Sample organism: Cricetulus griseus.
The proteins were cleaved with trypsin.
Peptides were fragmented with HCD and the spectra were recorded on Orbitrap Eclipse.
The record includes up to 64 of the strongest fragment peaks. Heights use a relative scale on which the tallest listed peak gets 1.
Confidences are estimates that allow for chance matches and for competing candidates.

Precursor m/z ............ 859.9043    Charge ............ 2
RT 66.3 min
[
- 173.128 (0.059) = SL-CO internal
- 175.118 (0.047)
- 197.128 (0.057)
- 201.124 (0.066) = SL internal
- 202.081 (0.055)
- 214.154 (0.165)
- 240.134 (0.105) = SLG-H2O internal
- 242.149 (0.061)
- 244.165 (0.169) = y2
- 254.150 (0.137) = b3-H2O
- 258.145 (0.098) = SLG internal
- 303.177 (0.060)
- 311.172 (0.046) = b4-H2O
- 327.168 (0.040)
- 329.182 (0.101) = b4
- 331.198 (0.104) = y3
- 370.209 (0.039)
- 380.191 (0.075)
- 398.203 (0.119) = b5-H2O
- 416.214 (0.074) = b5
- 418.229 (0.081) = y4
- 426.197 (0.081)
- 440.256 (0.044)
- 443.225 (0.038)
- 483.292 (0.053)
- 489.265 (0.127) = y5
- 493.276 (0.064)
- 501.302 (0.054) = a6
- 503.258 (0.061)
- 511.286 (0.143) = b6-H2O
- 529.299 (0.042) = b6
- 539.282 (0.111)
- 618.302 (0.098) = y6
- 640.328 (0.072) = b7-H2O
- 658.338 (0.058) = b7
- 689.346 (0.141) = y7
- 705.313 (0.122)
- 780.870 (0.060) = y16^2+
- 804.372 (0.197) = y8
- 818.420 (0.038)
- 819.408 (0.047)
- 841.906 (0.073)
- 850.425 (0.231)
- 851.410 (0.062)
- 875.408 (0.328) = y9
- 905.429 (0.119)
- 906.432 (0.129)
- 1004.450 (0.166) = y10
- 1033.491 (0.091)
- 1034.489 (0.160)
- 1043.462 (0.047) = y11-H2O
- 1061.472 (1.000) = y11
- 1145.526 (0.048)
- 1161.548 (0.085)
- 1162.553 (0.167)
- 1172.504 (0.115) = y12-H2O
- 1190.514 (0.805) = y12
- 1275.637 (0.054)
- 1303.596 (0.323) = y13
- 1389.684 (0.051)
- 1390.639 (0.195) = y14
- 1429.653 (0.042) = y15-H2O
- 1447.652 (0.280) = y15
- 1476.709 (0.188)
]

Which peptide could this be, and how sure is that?
ASLGSLEGEADAEASSPK (0.99)
Likely interfering peptide: QISNLQQSISDAEQR (2+, m/z 858.93): 175.118 is y1 | 242.149 is b2 | 303.177 is y2 | 443.225 is b4 | 503.258 is y4 | 705.313 is y6 | 905.429 is y8 | 1033.491 is y9 | 1161.548 is y10